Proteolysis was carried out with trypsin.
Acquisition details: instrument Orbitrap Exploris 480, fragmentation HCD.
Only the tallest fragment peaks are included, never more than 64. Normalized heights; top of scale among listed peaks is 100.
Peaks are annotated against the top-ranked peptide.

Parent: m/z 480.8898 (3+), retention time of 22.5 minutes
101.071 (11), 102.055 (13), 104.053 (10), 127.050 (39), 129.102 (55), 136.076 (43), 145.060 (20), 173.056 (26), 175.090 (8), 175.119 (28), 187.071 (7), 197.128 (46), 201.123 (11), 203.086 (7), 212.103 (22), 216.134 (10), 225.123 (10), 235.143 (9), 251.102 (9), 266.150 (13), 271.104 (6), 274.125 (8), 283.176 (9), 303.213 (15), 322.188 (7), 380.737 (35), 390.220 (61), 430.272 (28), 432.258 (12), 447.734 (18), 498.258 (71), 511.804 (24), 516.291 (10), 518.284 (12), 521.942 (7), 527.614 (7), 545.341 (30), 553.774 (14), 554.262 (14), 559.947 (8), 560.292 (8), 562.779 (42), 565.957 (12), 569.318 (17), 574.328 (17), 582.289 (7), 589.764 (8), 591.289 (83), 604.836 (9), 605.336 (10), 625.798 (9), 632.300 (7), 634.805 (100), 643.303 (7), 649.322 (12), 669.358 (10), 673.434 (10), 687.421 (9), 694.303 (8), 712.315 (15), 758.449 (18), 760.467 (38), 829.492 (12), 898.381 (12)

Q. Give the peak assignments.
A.
y1 +R	175.119
y6²⁺	390.220
y7²⁺ +D	447.734
y8²⁺ +T	498.258
y9²⁺ +E	562.779
y10²⁺ +G	591.289
y11²⁺ +S	634.805
b2 +GD	173.056
y4-NH3	518.284
y5-NH3	649.322
y9-H2O²⁺	553.774
y9-NH3²⁺	554.262
y10-H2O²⁺	582.289
y11-H2O²⁺	625.798
a2	145.060
internal GE	187.071
imm E	102.055
imm M	104.053

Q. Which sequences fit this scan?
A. GDSGETDLMFGRR (99%)

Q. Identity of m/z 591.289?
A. m/z 591.289: y10²⁺, the last 10 residues (GETDLMFGRR), charge 2+.

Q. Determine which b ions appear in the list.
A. b2.

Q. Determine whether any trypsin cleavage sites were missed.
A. Yes; the enzyme missed 1, after R12.

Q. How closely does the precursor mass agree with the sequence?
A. The calculated m/z comes out at 480.8894, for an error of +0.9 ppm.